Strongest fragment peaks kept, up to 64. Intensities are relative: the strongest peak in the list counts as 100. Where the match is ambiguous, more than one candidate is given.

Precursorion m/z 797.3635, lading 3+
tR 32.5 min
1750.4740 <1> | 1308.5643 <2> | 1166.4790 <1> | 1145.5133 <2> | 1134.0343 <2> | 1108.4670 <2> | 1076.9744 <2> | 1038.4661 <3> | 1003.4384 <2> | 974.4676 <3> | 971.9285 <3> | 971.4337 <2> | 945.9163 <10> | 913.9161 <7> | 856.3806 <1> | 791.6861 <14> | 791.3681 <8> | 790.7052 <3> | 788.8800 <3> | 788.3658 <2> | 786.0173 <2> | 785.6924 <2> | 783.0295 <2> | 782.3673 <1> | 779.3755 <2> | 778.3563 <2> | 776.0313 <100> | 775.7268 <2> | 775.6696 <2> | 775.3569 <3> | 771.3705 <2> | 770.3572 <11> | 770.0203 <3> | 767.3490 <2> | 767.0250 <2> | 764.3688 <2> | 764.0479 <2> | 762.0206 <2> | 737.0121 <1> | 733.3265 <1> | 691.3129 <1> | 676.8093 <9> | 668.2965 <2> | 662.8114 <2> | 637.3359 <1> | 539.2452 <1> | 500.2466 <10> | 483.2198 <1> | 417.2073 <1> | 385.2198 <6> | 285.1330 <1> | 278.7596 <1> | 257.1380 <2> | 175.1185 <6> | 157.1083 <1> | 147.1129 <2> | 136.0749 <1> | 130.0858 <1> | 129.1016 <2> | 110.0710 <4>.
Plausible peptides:
  RIDDGHRLC(+57.02)NDLM(+15.99)SC(+57.02)VQER [strong, 90%]
Elemental formula: C93H156N34O34S3; Calculated monoisotopic mass: 2389.0685 Da; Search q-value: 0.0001; Neutral mass: 2389.069 Da; Residues whose order the peaks leave open: R1-D3, G5-D11, L12-M13, C15-E18
Explained peaks: Imm-H (110.0710) | y1-H2O+ (157.1083) | y1+ (175.1185) | y4-H2O++ (257.1380) | b3+ (385.2198) | b7-NH3++ (417.2073) | b4-NH3+ (483.2198) | b4+ (500.2466) | b11-NH3++ (668.2965) | b11++ (676.8093) | y5+ (691.3129) | precursor-CH4SO+++ (776.0313) | y6+ (778.3563) | precursor-H2O+++ (791.3681) | precursor-NH3+++ (791.6861) | y15-CH4SO++ (913.9161) | y15++ (945.9163) | b16-NH3++ (971.4337) | b16-NH3++ isotope (971.9285) | y8-CH4SO+ (974.4676) | y16++ (1003.4384) | y8+ (1038.4661) | b18++ (1108.4670)

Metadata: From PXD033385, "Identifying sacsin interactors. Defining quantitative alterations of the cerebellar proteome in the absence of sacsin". The study's record names Homo sapiens and Mus musculus. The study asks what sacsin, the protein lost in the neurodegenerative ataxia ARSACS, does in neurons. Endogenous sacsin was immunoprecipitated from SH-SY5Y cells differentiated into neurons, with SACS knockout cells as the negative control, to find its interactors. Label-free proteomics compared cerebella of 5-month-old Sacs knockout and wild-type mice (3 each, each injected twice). Recorded for this sample: strain: C57BL/6; material: cerebellum; genotype: Sacs knockout; extract: whole tissue lysate (8 M urea); method: Orbitrap Exploris 480. The peptides result from digestion with trypsin. Method used for fragmentation: HCD.